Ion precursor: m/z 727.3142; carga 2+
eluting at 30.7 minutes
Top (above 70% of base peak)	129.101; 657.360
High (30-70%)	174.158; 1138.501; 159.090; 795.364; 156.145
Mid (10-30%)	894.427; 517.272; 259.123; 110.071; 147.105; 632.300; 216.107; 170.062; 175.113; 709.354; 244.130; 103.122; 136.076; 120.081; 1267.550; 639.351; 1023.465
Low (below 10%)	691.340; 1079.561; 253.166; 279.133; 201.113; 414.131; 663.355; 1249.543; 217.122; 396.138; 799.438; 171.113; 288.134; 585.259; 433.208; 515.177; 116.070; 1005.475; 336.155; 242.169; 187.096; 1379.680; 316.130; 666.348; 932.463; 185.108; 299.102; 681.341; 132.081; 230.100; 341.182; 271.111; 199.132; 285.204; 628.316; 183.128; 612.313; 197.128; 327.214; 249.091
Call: WEDEVYDLNDR, probability 0.99
PTMs: none
Elemental formula: C63H88N16O24
Share of listed intensity explained: 27%
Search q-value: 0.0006
Measured neutral mass: 1452.614 Da
Peak assignments:
136.08,Y immonium
159.09,W immonium
288.13,a2
316.13,b2
517.27,y4
632.30,y5
795.36,y6
894.43,y7
1005.48,y8-H2O
1023.47,y8
1138.50,y9
1249.54,y10-H2O
1267.55,y10

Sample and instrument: Enzyme: trypsin.